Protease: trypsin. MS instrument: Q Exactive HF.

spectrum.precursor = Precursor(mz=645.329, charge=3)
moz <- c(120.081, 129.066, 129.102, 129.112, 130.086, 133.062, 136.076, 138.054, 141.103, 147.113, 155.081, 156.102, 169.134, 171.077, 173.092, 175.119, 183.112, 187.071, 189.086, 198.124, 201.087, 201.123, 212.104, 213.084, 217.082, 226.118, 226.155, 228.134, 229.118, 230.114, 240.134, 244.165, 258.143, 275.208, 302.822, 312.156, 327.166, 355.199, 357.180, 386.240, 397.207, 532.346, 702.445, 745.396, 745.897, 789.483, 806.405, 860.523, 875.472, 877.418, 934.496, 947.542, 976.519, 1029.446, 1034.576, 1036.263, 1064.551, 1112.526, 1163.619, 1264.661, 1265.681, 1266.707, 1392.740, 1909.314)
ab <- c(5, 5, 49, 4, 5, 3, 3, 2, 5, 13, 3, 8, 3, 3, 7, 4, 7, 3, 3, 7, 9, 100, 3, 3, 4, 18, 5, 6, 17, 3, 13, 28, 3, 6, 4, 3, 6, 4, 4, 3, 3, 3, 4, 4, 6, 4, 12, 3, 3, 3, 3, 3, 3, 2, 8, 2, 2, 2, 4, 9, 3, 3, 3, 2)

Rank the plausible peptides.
{"DITDPQTESSASGLKEKK": "very strong, 99%"}

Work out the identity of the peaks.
{"129.102": "y1-H2O", "130.086": "y1-NH3", "147.113": "y1", "189.086": "internal-TD-CO", "198.124": "internal-PQ-CO", "201.123": "a2", "212.104": "internal-QT-H2O", "213.084": "internal-DP", "217.082": "internal-TD", "226.118": "internal-PQ", "229.118": "b2", "230.114": "internal-QT", "240.134": "internal-KE-H2O", "258.143": "internal-KE", "275.208": "y2", "312.156": "b3-H2O", "327.166": "internal-PQT", "386.240": "y3-H2O", "532.346": "y4", "702.445": "y6", "745.396": "y14^2", "745.897": "y14^2+i", "789.483": "y7", "860.523": "y8", "947.542": "y9", "1034.576": "y10", "1163.619": "y11", "1264.661": "y12", "1392.740": "y13"}

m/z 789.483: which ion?
The peak at m/z 789.483 is the ion y7, which here means the last 7 residues (SGLKEKK), charge 1+.

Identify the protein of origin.
Uncharacterized protein (IFM46972_02899, A0A8H3RLZ6, Aspergillus udagawae), residues 75 to 92; it is shared, with other genes numbering 4.

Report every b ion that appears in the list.
b2.